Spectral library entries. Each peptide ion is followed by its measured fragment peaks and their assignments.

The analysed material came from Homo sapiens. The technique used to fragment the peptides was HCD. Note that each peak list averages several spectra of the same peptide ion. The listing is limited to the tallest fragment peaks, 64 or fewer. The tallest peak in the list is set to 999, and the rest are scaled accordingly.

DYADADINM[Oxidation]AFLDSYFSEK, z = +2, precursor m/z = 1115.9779
110.071 128
120.081 126 imm F
129.102 335 y1-H2O+
130.086 93 y1-NH3+
133.043 195
136.076 266 imm Y
147.113 201 y1+
173.128 163
175.119 247
183.149 79
185.092 63
187.071 147 internal AD
201.123 147
202.082 103
211.144 73
212.103 80
228.135 70 internal IN
243.133 39
244.093 78
246.157 64
251.103 999 a2+
258.090 101
258.108 97 internal ADA
258.145 108 y2-H2O+
262.086 106 internal NM[Oxidation]
273.156 128
276.155 104 y2+
279.098 676 b2+
283.141 97
301.151 112
302.098 249 internal DAD
313.114 64
325.187 164
333.123 52 internal NM[Oxidation]A
350.135 366 b3+
363.188 428 y3+
373.136 418 internal ADAD
461.181 42
465.162 288 b4+
468.229 38
491.177 38
500.194 57
510.257 386 y4+
536.200 187 b5+
551.261 70
567.314 59
633.216 73 b6-H2O+
651.226 272 b6+
652.312 36
661.352 73
673.320 195 y5+
702.288 62
760.352 430 y6+
764.312 53 b7+
875.380 395 y7+
988.462 395 y8+
1119.547 36
1135.532 349 y9+
1206.569 296 y10+
1289.605 70 y11-CH4SO+
1331.632 159
1353.601 68 y11+
1403.645 177 y12-CH4SO+
1467.646 201 y12+
ID confidence: 0.99

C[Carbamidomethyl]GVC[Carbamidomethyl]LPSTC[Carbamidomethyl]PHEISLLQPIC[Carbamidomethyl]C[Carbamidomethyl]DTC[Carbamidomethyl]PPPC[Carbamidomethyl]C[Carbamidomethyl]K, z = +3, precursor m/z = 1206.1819
127.050 36
129.102 89 y1-H2O+
133.043 176 a1+
178.064 33
178.250 137
183.149 88 internal LP-CO
201.123 32 internal IS
211.144 36 internal LP
218.059 246 b2+
235.119 24 internal PH
246.127 77 internal C[Carbamidomethyl]L-CO
258.091 35 internal C[Carbamidomethyl]P
260.106 21 internal VC[Carbamidomethyl]
274.122 58 internal C[Carbamidomethyl]L
289.133 156 a3+
307.144 66 y2+
317.128 560 b3+
321.069 31 internal C[Carbamidomethyl]C[Carbamidomethyl]
334.155 36
339.203 35 internal LQP
357.196 22
371.175 51 internal C[Carbamidomethyl]LP
385.191 70
386.150 114
400.165 71
430.212 42 internal GVC[Carbamidomethyl]L
434.153 21 internal IC[Carbamidomethyl]C[Carbamidomethyl]
436.096 21 internal C[Carbamidomethyl]C[Carbamidomethyl]D
449.164 55 y3-H2O+
454.212 23
467.174 30 y3+
477.159 222 b4+
491.175 32
499.234 45 internal QPIC[Carbamidomethyl]
533.186 23
545.222 36
562.248 147 a5+
564.228 194 y4+
566.227 21
590.243 122 b5+
630.238 46
646.233 31 internal PIC[Carbamidomethyl]C[Carbamidomethyl]D
661.280 368 y5+
680.282 30 internal PSTC[Carbamidomethyl]PH
740.323 25
758.333 999 y6+
809.326 77
832.823 82 y13++
907.312 26
918.364 70 y7+
918.505 27
922.410 106
1009.442 50
1019.410 83 y8+
1104.514 47
1122.525 72
1134.437 45 y9+
1235.609 104
1294.469 48 y10+
1363.667 149
1454.500 79 y11+
1514.152 48 y25++
1514.654 98 y25++ M+1
1664.637 177 y13+
ID confidence: 0.99

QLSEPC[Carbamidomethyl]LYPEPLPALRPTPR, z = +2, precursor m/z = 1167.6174
136.075 19 imm Y
175.119 39 y1+
197.128 30
199.071 22
214.154 47 a2+
224.139 14 b2-H2O+
230.095 20 internal PC[Carbamidomethyl]-CO
242.150 36 b2+
258.090 102 internal PC[Carbamidomethyl]
272.171 44 y2+
280.165 18
311.171 18 b3-H2O+
312.155 12 b3-NH3+
329.182 15 b3+
369.123 18
371.175 113 internal PC[Carbamidomethyl]L
423.188 13
440.213 46 b4-H2O+
458.224 15 b4+
470.271 89 y4+
506.243 42
534.238 61 internal PC[Carbamidomethyl]LY
559.346 78 y10++
672.393 44 y12++
698.285 17 b6-NH3+
753.925 36 y13++
760.334 21 internal PC[Carbamidomethyl]LYPE
810.469 14
811.366 19 b7-NH3+
890.519 60 y8-NH3+
907.548 31 y8+
916.997 33
930.499 22 y16-NH3++
939.008 417 y16++
961.582 12
973.443 27 b8-H2O+
991.455 19 b8+
1004.032 18
1047.044 28 y18++
1057.652 20
1073.656 20
1075.662 15
1100.657 91 y10-NH3+
1113.603 24
1117.683 123 y10+
1122.113 12
1136.600 35
1137.097 80
1145.603 86
1149.599 13
1150.102 65
1158.612 342 p-H2O++
1159.109 999 p-NH3++
1187.683 20
1282.727 17
1283.745 69
1299.753 19
1301.760 39
1326.752 235 y12-NH3+
1343.779 124 y12+
1489.814 69 y13-NH3+
1506.846 34 y13+
1602.896 11 y14-NH3+
1859.981 45 y16-NH3+
ID confidence: 0.99